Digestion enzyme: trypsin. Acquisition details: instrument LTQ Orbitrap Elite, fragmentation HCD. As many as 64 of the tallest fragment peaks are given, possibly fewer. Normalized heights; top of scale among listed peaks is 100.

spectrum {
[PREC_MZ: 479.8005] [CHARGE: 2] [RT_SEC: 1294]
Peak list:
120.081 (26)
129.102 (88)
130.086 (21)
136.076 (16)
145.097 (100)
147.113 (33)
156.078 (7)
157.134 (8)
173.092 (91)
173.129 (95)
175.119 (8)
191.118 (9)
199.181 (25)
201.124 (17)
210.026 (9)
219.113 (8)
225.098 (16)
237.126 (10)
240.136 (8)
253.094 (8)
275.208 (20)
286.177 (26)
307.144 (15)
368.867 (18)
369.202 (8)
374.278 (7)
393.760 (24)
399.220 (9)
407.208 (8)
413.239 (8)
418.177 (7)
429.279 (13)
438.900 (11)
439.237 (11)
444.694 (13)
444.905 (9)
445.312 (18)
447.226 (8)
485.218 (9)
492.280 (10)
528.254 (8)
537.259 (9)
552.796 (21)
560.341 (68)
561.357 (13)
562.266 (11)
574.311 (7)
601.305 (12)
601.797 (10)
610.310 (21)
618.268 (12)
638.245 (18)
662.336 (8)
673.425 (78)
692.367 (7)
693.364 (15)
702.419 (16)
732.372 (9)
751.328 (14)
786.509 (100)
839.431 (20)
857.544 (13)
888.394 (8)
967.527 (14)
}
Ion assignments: 129.102 y1-18, 130.086 y1-17, 145.097 a2, 147.113 y1, 173.092 b2, 275.208 y2, 286.177 b3, 374.278 y3, 393.760 y7^2+, 413.239 internal ALID, 429.279 y8^2+, 445.312 y4, 560.341 y5, 673.425 y6, 786.509 y7, 857.544 y8
Sequences that fit:
* TALIDAVKK (confidence 99%)
Formula: C43H79N11O13
Precursor mass error: +0.6 ppm
Intensity explained: 52%
Cleavages seen: 8 of 8
Order not shown by the fragments: none